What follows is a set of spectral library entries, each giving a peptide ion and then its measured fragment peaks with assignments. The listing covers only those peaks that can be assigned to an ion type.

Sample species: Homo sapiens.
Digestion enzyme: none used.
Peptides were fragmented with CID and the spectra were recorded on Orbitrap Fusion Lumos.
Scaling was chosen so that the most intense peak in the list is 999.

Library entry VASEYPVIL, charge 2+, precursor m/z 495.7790
859.456(999) "b8"
441.307(637) "y4"
550.251(559) "b5"
746.372(515) "b7"
245.186(206) "y2"
841.445(97) "b8-18"
604.371(67) "y5"
532.241(65) "b5-18"
387.188(59) "b4"
728.361(31) "b7-18"
820.445(26) "y7"
522.256(25) "a5"
369.176(13) "b4-18"
Estimated confidence: 99%